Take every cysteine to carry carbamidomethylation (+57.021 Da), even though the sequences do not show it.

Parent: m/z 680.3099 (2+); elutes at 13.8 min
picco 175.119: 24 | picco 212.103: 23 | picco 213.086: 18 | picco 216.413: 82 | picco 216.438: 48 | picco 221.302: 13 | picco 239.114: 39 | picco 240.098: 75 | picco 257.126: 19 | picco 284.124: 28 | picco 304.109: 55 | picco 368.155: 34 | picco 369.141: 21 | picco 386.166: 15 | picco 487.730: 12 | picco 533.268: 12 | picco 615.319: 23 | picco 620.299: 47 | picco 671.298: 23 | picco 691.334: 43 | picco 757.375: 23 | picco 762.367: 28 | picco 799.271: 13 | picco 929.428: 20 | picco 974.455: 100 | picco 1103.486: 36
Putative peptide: QQEPDAASTAGER (confidence 99%)
Calculated mass: 1358.6062 Da | Error: -0.7 ppm | Explained intensity: 66% | Source protein: Proton myo-inositol cotransporter (SLC2A13, E1BML6) | Protein's organism: Bos taurus | Measured neutral mass: 1358.605 Da | Order taken from the database: P4-D5, T9-E12
Interpreted peaks: 175.119 y1 +R | 533.268 y5 | 620.299 y6 +S | 691.334 y7 +A | 762.367 y8 +A | 974.455 y10 +PD | 487.730 y10(2+) | 1103.486 y11 +E | 257.126 b2 +QQ | 386.166 b3 +E | 239.114 b2-18 | 240.098 b2-17 | 368.155 b3-18 | 369.141 b3-17 | 671.298 precursor-18(2+) | 213.086 internal PD | 284.124 internal PDA

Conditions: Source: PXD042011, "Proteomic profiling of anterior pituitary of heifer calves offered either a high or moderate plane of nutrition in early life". The specimen is from Bos taurus. Protein cleavage by trypsin. Fragmentation by HCD; spectra measured on Q Exactive HF.